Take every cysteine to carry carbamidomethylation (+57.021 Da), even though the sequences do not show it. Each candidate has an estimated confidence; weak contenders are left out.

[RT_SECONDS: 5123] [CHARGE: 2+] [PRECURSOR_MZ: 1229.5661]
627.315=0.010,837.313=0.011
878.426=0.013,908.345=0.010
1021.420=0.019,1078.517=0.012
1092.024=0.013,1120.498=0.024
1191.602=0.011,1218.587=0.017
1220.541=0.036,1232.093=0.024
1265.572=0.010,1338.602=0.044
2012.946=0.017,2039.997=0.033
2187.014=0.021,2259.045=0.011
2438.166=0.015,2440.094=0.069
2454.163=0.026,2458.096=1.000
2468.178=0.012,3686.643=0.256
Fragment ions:
2458.096,prec
1338.602,y11
1220.541,prec-18^2
1120.498,b10
1021.420,b9
2012.946,y17
1092.024,y19^2
837.313,b7
908.345,b8
ID: CDGIEFDAIVPDENGHTFFFK
Match confidence: 0.90
Also possible: none in contention
Theoretical neutral mass: 2457.0947 Da
Bond coverage: 6 of 20
Protein: Hemopexin (hpxb, A0A8C7SZC7)
Residues: 50-70
Observed mass: 2457.118 Da
Stretches of unproven order: C1-D2, G3-I4, E5-D7, P11-K21

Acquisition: The protein sample was treated with trypsin for digestion. Measured on timsTOF Pro.